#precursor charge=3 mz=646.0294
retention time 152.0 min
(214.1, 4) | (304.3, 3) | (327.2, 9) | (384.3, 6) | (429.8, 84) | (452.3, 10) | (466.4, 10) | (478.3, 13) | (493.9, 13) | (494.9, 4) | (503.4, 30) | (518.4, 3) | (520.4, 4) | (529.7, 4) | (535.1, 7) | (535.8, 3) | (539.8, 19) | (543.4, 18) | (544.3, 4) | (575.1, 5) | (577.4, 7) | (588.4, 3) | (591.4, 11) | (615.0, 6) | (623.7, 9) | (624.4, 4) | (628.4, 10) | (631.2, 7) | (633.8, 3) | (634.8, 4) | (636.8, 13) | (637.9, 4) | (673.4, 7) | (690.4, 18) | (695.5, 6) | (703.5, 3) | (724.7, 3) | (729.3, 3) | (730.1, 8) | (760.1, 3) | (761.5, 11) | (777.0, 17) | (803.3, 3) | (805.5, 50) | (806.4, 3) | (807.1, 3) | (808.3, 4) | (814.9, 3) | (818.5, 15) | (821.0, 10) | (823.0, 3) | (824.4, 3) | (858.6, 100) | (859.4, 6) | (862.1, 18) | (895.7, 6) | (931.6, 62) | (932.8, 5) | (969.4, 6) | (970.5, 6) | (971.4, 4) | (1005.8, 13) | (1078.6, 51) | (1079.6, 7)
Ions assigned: 478.3 -> y4, 591.4 -> y5, 690.4 -> y6, 761.5 -> y7, 858.6 -> y8, 429.8 -> y8²⁺, 503.4 -> y9²⁺, 695.5 -> y12²⁺, 777.0 -> y13²⁺, 805.5 -> y14²⁺, 862.1 -> y15²⁺, 214.1 -> b2, 327.2 -> b3, 384.3 -> b4, 703.5 -> b6, 818.5 -> b7, 931.6 -> b8, 466.4 -> b8²⁺, 1078.6 -> b9, 539.8 -> b9²⁺, 588.4 -> b10²⁺, 623.7 -> b11²⁺, 730.1 -> b13²⁺, 895.7 -> b16²⁺, 821.0 -> b15-H2O²⁺, 859.4 -> y8 M+1, 932.8 -> b8 M+1, 1079.6 -> b9 M+1
Potential peptides:
  (carb)-GIIGYRDIFPAVLSLMK: good, 85%
Modified residues: carbamylation on the N-terminus
Error: +0.6 ppm
Explained intensity: 75%
Bonds covered: 13 of 16
Protein match: (R,R)-butanediol dehydrogenase (bdhA, O34788)
Order taken from the database: G1-I2, S14-M16

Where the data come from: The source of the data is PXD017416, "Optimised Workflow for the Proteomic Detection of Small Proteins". The sample analysed here came from Bacillus subtilis subsp. subtilis str. 168. Sample conditions: strain: 168 trp+; material: cells; extract: Lys-C digest; method: LTQ Orbitrap Elite, CID. Fragmentation technique: CID. Low-resolution MS/MS; allow 0.5 m/z on fragment masses.